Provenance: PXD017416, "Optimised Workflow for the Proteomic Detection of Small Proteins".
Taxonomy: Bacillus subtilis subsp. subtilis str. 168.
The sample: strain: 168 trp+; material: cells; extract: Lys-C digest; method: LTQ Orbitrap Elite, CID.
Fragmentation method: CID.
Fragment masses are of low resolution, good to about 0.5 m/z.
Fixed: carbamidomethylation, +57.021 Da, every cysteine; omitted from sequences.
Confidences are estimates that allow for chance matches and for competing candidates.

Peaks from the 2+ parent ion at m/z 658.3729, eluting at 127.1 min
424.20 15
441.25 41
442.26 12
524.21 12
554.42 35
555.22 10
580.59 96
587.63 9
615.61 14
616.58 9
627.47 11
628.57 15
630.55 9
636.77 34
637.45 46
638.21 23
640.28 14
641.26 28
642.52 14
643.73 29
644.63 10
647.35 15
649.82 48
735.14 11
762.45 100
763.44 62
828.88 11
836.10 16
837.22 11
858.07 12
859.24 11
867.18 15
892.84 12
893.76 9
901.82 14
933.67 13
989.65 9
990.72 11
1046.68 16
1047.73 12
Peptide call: (carb)-IIGGGLPIGAYGGK, probability 40%; else something else, probability 60%
Measured neutral mass: 1314.731 Da
Assignments: 424.20 = y(4) | 441.25 = b(5) | 442.26 = b(5) iso1 | 554.42 = b(6) | 555.22 = b(6) iso1 | 580.59 = y(13)(2+) | 649.82 = precursor-18(2+) | 762.45 = y(8) | 763.44 = y(8) iso1 | 989.65 = y(11) | 1046.68 = y(12) | 1047.73 = y(12) iso1